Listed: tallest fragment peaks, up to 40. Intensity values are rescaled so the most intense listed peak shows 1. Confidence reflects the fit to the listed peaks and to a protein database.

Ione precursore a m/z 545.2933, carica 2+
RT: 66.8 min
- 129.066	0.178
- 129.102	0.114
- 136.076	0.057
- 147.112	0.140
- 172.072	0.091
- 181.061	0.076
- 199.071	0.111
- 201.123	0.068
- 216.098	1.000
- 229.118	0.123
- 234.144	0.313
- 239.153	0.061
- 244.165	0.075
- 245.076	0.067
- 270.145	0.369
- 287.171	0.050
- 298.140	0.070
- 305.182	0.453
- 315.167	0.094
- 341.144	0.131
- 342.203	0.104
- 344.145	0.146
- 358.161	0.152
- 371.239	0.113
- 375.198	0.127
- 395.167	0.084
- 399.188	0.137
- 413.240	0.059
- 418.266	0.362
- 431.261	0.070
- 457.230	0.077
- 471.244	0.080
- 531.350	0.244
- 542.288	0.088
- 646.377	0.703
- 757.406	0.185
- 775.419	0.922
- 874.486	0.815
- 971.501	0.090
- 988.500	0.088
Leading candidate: TNVEDILASK
Confidence in the match: near certain
Modifications: none
Chemical formula: C46H80N12O18
Precursor mass error: +0.6 ppm
Explained intensity: 79%
Bonds covered: 8 of 9
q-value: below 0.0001
From protein: DUF4795 domain-containing protein (g.27942, A0A1B6GVF0)
Protein positions: 297-306
Neutral mass: 1088.572 Da
Residues whose order the peaks leave open: T1-N2
Peaks accounted for:
y1-H2O 129.102
y1 147.112
b2-NH3 199.071
internal VE-CO 201.123
b2 216.098
internal VE 229.118
y2 234.144
internal ED 245.076
a3 287.171
b3-NH3 298.140
y3 305.182
b3 315.167
internal DIL 342.203
internal VED 344.145
internal EDI 358.161
internal DILA 413.240
y4 418.266
internal VEDI 457.230
internal EDIL 471.244
y5 531.350
y6 646.377
y7-H2O 757.406
y7 775.419
y8 874.486
y9-NH3 971.501

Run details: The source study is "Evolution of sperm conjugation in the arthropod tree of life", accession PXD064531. Sample details: organism: Cuerna striata; material: spermatostyles (pooled from several males); extract: SDS-PAGE gel slice, in-gel tryptic digest; fraction: gel slice 3. Protein digestion was performed with trypsin. Analysis was carried out on Orbitrap Fusion Lumos.